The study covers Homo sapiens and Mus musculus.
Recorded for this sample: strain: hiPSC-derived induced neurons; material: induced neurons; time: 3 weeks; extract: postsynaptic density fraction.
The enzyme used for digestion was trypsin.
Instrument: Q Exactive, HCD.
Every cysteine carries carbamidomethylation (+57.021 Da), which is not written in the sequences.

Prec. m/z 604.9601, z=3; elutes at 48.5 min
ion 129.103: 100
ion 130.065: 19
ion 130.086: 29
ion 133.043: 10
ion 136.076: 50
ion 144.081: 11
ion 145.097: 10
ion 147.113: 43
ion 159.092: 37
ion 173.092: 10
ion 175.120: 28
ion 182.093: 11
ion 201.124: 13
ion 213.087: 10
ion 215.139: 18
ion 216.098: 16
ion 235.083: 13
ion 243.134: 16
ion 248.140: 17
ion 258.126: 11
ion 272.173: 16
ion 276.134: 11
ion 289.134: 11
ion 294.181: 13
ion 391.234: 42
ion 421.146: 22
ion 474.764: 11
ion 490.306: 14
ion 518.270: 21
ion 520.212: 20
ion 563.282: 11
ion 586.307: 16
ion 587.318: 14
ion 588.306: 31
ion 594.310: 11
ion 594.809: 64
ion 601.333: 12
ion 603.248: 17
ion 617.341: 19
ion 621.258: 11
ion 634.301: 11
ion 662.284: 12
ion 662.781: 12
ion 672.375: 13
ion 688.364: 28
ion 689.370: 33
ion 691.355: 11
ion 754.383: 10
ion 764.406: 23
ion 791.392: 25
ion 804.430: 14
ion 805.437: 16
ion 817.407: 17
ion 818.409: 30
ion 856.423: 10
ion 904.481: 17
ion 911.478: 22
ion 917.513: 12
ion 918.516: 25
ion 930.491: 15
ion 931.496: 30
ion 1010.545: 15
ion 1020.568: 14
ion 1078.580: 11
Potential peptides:
* HN[Ammonia-loss]GEVTCKLEGDVPFK | 0.70
* something unlisted | 0.30
Neutral mass: 1811.858 Da
Identified fragments: 129.103 (y1-H2O), 130.086 (y1-NH3), 133.043 (immonium C(cam)), 147.113 (y1), 235.083 (b2), 294.181 (y2), 391.234 (y3), 421.146 (b4), 490.306 (y4), 520.212 (b5), 587.318 (y5-H2O), 588.306 (y5-NH3), 603.248 (b6-H2O), 621.258 (b6), 662.284 (b12++), 662.781 (b12++ isotope), 791.392 (y7), 904.481 (y8)